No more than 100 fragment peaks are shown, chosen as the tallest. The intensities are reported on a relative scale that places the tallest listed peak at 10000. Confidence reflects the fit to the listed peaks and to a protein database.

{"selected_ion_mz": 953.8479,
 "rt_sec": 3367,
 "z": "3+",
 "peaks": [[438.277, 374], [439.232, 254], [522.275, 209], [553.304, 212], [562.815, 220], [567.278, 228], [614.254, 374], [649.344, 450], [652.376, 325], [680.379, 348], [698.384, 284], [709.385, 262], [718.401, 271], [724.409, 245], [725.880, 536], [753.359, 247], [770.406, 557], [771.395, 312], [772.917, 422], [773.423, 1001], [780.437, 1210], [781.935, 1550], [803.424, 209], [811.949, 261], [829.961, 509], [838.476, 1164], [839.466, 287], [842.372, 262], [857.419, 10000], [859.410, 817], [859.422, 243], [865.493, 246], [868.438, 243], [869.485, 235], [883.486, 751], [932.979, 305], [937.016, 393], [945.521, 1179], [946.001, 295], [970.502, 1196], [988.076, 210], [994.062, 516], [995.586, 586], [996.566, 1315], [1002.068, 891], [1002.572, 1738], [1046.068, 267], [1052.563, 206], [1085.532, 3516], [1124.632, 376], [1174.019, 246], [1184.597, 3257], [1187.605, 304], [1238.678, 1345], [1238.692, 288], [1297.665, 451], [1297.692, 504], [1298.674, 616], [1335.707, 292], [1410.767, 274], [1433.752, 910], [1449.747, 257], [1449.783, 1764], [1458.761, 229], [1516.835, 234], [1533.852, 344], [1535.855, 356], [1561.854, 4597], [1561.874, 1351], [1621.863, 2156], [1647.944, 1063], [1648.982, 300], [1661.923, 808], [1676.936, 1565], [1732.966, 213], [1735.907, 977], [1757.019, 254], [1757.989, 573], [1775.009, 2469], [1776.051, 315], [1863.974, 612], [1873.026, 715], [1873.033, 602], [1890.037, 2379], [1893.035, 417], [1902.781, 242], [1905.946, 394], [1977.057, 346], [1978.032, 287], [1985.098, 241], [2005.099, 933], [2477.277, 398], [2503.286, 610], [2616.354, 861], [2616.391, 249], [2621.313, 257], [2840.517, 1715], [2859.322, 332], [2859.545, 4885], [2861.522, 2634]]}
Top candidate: IKNLN(deam)DALIQNPNLLVDIPC(cam)NELPK
P(correct): 0.35
Competing matches: IKN(deam)LNDALIQNPNLLVDIPC(cam)NELPK, probability 0.25
The site of the modification is ambiguous.
Fragment assignments (first sequence): NPNL internal (439.232); b10^2 (562.815); y11^2 (649.344); b7 (770.406); b14-18^2 (772.917); b14-17^2 (773.423); b14^2 (781.935); b15-17^2 (829.961); b15^2 (838.476); y7 (857.419); b8 (883.486); b17-17^2 (937.016); b17^2 (945.521); y8 (970.502); b9 (996.566); b18^2 (1002.068); b18^2+i (1002.572); y9 (1085.532); b10 (1124.632); y10 (1184.597); b11 (1238.678); y11 (1297.692); y12 (1410.767); b13 (1449.783); y14 (1621.863); y15 (1735.907); b16-18 (1757.019); b16-17 (1757.989); b16 (1775.009); y16 (1863.974); b17-17 (1873.026); b17 (1890.037); y17 (1977.057); b18-18 (1985.098); b22 (2503.286); b23 (2616.354); p (2859.545)

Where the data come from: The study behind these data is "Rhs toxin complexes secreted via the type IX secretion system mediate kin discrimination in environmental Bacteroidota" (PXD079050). Sample source (organism): Chryseobacterium nematophagum. Conditions of this sample: material: culture supernatant (secreted proteins); genotype: wild type; time: overnight culture; extract: TCA precipitation. The protease used was trypsin. MS instrument: timsTOF HT.